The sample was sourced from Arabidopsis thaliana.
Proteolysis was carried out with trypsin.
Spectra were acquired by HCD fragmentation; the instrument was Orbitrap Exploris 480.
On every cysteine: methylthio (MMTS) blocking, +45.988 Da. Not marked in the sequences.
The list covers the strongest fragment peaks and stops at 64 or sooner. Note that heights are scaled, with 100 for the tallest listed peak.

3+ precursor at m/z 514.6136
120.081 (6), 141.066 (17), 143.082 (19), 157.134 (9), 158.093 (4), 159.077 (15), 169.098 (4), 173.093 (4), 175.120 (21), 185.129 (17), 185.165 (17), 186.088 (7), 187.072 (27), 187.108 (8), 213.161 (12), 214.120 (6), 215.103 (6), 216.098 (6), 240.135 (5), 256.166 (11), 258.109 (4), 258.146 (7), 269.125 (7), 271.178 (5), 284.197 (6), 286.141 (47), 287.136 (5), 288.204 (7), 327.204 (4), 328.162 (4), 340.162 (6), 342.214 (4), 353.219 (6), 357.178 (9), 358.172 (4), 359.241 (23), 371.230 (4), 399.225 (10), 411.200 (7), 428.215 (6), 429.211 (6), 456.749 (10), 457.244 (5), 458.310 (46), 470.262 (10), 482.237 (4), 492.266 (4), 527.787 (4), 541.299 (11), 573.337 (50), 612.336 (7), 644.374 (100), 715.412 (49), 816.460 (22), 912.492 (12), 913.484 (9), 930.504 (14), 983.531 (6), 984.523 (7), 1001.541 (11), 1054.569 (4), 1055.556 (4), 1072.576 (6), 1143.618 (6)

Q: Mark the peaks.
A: y1 +R 175.120 | y2 +L 288.204 | y3 +A 359.241 | y4 +V 458.310 | y5 +D 573.337 | y6 +A 644.374 | y7 +A 715.412 | y8 +T 816.460 | y9 +N 930.504 | y10 +A 1001.541 | y11 +A 1072.576 | y12 +A 1143.618 | b2 +AD 187.072 | b3 +V 286.141 | b4 +I 399.225 | b5 +A 470.262 | b6 +A 541.299 | b7 +A 612.336 | y1-NH3 158.093 | y2-NH3 271.178 | y3-NH3 342.214 | y9-H2O 912.492 | y9-NH3 913.484 | y9-H2O²⁺ 456.749 | y9-NH3²⁺ 457.244 | y10-H2O 983.531 | y10-H2O²⁺ 492.266 | y11-H2O 1054.569 | y11-NH3 1055.556 | y11-H2O²⁺ 527.787 | a2 159.077 | a3 258.146 | a4 371.230 | AA internal 143.082 | IA-CO internal 157.134 | TA internal 173.093 | IA internal 185.129 | VI-CO internal 185.165 | AN internal 186.088 | DV-CO internal 187.108 | VI internal 213.161 | AAA internal 214.120 | DV internal 215.103 | NT internal 216.098 | IAA internal 256.166 | AAD internal 258.109 | ANT-H2O internal 269.125 | VIA internal 284.197 | ANT internal 287.136 | IAAA internal 327.204 | AAAN internal 328.162 | AADV internal 357.178 | AANT internal 358.172

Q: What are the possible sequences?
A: ADVIAAANTAADVALR (prob. 99%)

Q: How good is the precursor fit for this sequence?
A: Computed m/z 514.6142, giving -1.3 ppm error.

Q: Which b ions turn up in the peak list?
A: b2, b3, b4, b5, b6 and b7.

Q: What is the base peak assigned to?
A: m/z 644.374 = y6; the last 6 residues (ADVALR), charge 1+.